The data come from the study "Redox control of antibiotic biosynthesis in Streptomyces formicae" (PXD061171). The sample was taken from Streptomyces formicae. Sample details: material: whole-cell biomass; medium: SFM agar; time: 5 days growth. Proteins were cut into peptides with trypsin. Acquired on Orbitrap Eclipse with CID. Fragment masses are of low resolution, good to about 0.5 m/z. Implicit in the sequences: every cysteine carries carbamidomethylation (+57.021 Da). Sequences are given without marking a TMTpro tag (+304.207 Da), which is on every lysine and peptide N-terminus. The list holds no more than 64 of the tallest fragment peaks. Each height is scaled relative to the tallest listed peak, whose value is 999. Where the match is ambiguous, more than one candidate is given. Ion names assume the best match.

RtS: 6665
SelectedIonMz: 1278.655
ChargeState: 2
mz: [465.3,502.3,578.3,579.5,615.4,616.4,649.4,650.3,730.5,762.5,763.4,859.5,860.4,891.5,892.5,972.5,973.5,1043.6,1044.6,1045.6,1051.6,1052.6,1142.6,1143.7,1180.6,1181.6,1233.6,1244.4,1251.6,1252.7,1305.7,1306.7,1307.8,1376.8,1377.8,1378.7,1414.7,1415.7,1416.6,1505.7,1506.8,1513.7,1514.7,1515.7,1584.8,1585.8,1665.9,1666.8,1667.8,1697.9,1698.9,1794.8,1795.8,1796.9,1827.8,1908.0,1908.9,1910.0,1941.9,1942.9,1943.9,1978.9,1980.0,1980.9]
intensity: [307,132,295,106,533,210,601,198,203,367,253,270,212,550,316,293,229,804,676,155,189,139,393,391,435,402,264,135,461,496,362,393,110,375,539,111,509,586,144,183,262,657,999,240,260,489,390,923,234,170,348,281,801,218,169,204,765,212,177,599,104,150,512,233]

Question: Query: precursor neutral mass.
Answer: Neutral mass = 2 × (m/z − 1.00728) = 2555.295 Da.

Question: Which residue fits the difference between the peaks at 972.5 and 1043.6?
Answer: Observed 71.1, residue mass 71.0, matched to alanine (A).

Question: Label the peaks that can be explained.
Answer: y4+ = 502.3, y5+ +I = 615.4, y6+ +D = 730.5, y7+ +E = 859.5, y8+ +I = 972.5, y9+ +A = 1043.6, y10+ +V = 1142.6, y11+ +Y = 1305.7, y12+ +A = 1376.8, y13+ +E = 1505.7, y14+ +C = 1665.9, y15+ +E = 1794.8, y16+ +L = 1908.0, y17+ +A = 1978.9, b1+ +C = 465.3, b2+ +L = 578.3, b3+ +A = 649.4, b4+ +L = 762.5, b5+ +E = 891.5, b6+ +C = 1051.6, b7+ +E = 1180.6, b8+ +A = 1251.6, b9+ +Y = 1414.7, b10+ +V = 1513.7, b11+ +A = 1584.8, b12+ +I = 1697.9, b14+ +ED = 1941.9, b8-H2O+ = 1233.6, b2+ M+1 = 579.5, y5+ M+1 = 616.4, b3+ M+1 = 650.3, b5+ M+1 = 892.5, y8+ M+1 = 973.5, y9+ M+1 = 1044.6, b6+ M+1 = 1052.6, b7+ M+1 = 1181.6

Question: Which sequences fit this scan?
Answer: CLALECEAYVAIEDIVIDR (very strong)

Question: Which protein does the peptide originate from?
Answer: Uncharacterized protein (KY5_6404c, A0A291QIL1), residues 69 to 87.

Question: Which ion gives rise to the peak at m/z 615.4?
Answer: At m/z 615.4: y5+, corresponding to the last 5 residues (IVIDR), charge 1+.

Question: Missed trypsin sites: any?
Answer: Count: 0.